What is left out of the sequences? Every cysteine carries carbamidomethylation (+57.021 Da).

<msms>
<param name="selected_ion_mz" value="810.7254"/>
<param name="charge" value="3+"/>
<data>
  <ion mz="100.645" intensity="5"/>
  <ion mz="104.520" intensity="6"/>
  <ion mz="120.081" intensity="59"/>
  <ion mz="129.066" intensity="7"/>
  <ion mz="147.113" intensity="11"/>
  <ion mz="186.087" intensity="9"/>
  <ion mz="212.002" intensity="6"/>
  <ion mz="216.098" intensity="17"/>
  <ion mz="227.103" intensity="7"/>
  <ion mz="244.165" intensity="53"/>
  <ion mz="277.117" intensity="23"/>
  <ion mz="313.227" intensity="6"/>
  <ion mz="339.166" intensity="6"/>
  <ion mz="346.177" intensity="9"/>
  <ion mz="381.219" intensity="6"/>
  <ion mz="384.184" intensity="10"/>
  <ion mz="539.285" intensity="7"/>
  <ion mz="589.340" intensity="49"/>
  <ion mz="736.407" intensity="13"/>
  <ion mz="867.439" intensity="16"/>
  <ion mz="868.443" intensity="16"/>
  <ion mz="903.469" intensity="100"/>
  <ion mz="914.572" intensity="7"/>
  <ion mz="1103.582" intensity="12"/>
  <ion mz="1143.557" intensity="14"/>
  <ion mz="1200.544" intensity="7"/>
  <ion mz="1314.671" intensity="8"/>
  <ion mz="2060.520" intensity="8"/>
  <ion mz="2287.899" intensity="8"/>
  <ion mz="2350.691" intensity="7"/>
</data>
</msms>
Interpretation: TNSSVDVGGQTAGIFEMFPFTPK
Confidence: 0.90
Mods: none
Formula: C109H164N26O35S
Monoisotopic mass: 2429.1573 Da
Mass error: -1.2 ppm
Matched intensity: 58%
Bond coverage: 7 of 22
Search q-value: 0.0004
From protein: CYTH domain-containing protein (Tb10.61.1110, Q387X8)
Protein positions: 88-110
Measured neutral mass: 2429.154 Da
Residues the ladder does not order: T1-N2, S3-I14, F15-E16, P19-T21
Peak identities: imm F at 120.081, y2 at 244.165, y5 at 589.340, int. FE at 277.117, b2 at 216.098, y7 iso1 at 868.443, y7 at 867.439, y9 at 1143.557, y6 at 736.407, y1 at 147.113, int. PFT at 346.177, int. GQ at 186.087, int. AG at 129.066

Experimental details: The sample was obtained from Trypanosoma brucei. Sample conditions: material: cells; time: bloodstream form. The proteins underwent trypsin digestion. Measurements were performed with Q Exactive as the instrument. Multiply charged fragments may be listed at their singly charged m/z, since the data were charge-deconvoluted.